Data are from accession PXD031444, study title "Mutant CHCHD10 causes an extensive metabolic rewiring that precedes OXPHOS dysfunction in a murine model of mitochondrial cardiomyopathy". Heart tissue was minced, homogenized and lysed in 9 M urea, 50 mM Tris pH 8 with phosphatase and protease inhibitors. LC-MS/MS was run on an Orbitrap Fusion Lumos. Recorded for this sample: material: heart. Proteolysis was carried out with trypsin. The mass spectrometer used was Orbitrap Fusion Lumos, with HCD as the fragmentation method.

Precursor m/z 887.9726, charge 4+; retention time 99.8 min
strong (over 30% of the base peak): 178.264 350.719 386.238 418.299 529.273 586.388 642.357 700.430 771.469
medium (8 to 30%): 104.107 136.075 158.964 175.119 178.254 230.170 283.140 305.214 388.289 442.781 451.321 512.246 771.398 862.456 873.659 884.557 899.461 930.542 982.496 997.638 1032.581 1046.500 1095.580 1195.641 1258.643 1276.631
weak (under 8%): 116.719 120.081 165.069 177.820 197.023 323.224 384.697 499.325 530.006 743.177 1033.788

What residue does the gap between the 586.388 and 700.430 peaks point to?
Subtraction gives 114.042, which matches the residue mass of asparagine (N) (114.043).

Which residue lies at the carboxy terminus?
Arginine, R.

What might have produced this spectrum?
1. (tmtpro)-LPANALLGEEN(deam)K(tmtpro)GFYYLM(ox)QELPQER [0.90]

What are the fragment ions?
120.08 -> immonium F, 136.08 -> immonium Y, 175.12 -> y1, 283.14 -> PAN internal, 305.21 -> cleaved tag, 418.30 -> b1, 512.25 -> y4-17, 529.27 -> y4, 586.39 -> b3, 642.36 -> y5, 700.43 -> b4, 771.40 -> y6, 771.47 -> b5, 884.56 -> b6, 899.46 -> y7, 930.54 -> b12^2+, 982.50 -> y8-64, 997.64 -> b7, 1032.58 -> b14^2+, 1046.50 -> y8, 1095.58 -> y9-64, 1195.64 -> b16^2+, 1258.64 -> y10-64, 1276.63 -> y18^2+

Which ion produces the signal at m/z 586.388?
The identity of the m/z 586.388 peak is b3: the first 3 residues (LPA), charge 1+.

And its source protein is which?
Long-chain specific acyl-CoA dehydrogenase, mitochondrial (Acadl, P51174), residues 268 to 292.